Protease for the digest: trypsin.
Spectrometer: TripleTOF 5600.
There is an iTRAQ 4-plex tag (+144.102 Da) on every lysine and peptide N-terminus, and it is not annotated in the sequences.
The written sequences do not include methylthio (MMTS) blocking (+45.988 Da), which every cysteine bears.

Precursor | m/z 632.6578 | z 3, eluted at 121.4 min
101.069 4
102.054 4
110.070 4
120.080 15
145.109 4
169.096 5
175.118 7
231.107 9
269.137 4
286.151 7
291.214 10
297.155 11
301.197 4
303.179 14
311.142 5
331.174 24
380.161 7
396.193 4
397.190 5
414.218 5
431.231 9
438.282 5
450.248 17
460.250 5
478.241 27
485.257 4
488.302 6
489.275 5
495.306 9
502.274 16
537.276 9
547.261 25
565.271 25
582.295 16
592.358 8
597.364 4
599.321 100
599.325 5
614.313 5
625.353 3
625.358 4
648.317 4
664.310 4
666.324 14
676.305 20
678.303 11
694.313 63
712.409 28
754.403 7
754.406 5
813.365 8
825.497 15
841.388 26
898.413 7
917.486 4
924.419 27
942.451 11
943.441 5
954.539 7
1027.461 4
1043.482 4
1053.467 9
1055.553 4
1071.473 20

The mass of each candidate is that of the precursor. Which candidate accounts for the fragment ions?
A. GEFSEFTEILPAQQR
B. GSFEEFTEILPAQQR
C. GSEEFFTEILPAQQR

Final answer: A, GEFSEFTEILPAQQR. Tally of matched b and y ions: 15 for A, 13 for B and 12 for C.

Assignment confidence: 99%
Fragment annotation: 102.05 imm(E), 120.08 imm(F), 145.11 intact tag, 169.10 internal PA, 175.12 y1, 286.15 y2-NH3, 297.16 internal PAQ, 303.18 y2, 331.17 b2, 431.23 y3, 450.25 a3, 478.24 b3, 502.27 y4, 537.28 a4, 547.26 b4-H2O, 565.27 b4, 582.30 y5-NH3, 599.33 y5, 666.32 a5, 676.31 b5-H2O, 694.31 b5, 712.41 y6, 825.50 y7, 841.39 b6, 924.42 b7-H2O, 942.45 b7, 954.54 y8, 1043.48 a8, 1053.47 b8-H2O, 1071.47 b8